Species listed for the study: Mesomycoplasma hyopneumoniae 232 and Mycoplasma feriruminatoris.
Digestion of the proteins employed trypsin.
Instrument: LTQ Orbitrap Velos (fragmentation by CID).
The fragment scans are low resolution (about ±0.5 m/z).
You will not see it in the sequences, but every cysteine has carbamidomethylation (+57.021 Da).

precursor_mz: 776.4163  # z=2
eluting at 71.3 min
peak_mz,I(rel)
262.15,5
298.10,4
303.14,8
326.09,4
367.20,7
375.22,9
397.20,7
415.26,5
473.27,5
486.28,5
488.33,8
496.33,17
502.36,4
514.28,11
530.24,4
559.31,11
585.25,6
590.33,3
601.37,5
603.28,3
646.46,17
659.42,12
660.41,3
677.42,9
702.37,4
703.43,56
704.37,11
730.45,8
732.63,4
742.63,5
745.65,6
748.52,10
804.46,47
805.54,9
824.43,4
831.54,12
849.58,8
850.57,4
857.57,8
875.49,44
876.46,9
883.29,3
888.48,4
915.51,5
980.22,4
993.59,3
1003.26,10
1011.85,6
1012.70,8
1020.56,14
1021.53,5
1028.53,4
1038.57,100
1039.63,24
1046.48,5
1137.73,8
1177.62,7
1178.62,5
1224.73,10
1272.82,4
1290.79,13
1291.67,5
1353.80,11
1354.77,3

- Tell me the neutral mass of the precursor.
  1550.818 Da, obtained as 2 × (m/z − 1.00728).

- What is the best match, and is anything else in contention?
  VVESVYATGSALIDK
Reliability: almost certain
Runners-up: n/a

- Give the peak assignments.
  262.15	y2
375.22	y3
397.20	b4-H2O
415.26	b4
486.28	a5
488.33	y4
496.33	b5-H2O
514.28	b5
559.31	y5
646.46	y6
659.42	b6-H2O
660.41	b6-H2O 13C
677.42	b6
703.43	y7
704.37	y7 13C
730.45	b7-H2O
748.52	b7
804.46	y8
805.54	y8 13C
831.54	b8-H2O
849.58	b8
850.57	b8 13C
857.57	y9-H2O
875.49	y9
876.46	y9 13C
888.48	b9-H2O
993.59	b10
1020.56	y10-H2O
1038.57	y10
1039.63	y10 13C
1046.48	b11-H2O
1137.73	y11
1177.62	b12
1178.62	b12 13C
1224.73	y12
1272.82	b13-H2O
1290.79	b13
1291.67	b13 13C
1353.80	y13
1354.77	y13 13C

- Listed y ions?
  y2, y3, y4, y5, y6, y7, y8, y9, y10, y11, y12 and y13.

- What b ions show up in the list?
  b4, b5, b6, b7, b8, b10, b12 and b13.

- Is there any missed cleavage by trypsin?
  The peptide contains none.

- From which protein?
  Inositol 2-dehydrogenase (mhp150, Q601Q1, Mesomycoplasma hyopneumoniae), residues 191 to 205.